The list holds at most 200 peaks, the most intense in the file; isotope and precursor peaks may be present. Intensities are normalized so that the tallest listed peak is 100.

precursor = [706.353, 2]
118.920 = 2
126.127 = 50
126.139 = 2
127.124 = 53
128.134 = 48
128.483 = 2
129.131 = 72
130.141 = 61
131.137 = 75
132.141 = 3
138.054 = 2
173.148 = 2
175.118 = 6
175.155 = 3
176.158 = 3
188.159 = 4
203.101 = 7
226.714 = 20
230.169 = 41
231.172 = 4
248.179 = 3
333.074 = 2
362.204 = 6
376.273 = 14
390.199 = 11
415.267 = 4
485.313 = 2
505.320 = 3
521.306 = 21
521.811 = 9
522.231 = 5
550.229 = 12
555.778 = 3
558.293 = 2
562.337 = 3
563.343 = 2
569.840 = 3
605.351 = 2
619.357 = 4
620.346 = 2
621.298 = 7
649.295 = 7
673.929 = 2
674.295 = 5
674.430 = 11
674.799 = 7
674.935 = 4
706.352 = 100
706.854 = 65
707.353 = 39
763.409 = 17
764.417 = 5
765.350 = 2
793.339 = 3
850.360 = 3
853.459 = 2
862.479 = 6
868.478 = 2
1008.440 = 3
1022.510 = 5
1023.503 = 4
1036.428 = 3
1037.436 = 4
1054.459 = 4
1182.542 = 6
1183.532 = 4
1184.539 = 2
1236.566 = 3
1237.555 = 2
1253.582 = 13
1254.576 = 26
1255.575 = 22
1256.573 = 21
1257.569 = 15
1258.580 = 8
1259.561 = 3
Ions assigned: 376.27 [y1 +K(tmt)], 505.32 [y2 +E], 562.34 [y3 +G], 619.36 [y4 +G], 763.41 [y6 +GS], 862.48 [y7 +V], 1022.51 [y8 +C(cam)], 390.20 [b1 +(tmt)-C(cam)], 550.23 [b2 +C(cam)], 649.30 [b3 +V], 793.34 [b5 +GS], 850.36 [b6 +G], 1036.43 [b8 +GE], 362.20 [a1], 522.23 [a2], 621.30 [a3], 765.35 [a5], 1008.44 [a8], 706.35 [prec^2], 230.17 [whole tag], 126.13 [reporter], 127.12 [reporter], 128.13 [reporter], 129.13 [reporter], 130.14 [reporter], 131.14 [reporter], 132.14 [reporter isotope], 231.17 [whole tag isotope], 563.34 [y3 isotope], 706.85 [prec^2 isotope], 707.35 [prec^2 2nd isotope], 764.42 [y6 isotope], 1023.50 [y8 isotope], 1037.44 [b8 isotope]
Peptide: (tmt)-C(cam)C(cam)VGSGGEK(tmt) (prob. 99%)
Modifications: a TMT 6/10/11-plex tag on the N-terminus, carbamidomethylation on C1, carbamidomethylation on C2 and a TMT 6/10/11-plex tag on K9
Formula: C51[13C]8H100N14[15N]2O19S2
Backbone bonds with an ion: 7 of 8
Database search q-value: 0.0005
Precursor neutral mass: 1410.691 Da
Order taken from the database: G4-S5

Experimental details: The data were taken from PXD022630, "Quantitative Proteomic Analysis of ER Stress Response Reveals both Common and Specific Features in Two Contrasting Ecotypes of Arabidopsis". The sample analysed here came from Arabidopsis thaliana. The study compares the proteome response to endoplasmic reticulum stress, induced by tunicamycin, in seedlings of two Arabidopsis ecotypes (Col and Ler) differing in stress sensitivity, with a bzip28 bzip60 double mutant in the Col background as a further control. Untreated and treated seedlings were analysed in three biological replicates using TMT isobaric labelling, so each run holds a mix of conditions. Sample conditions: material: whole seedlings. Digestion of the proteins employed trypsin. Measured on Q Exactive (HCD).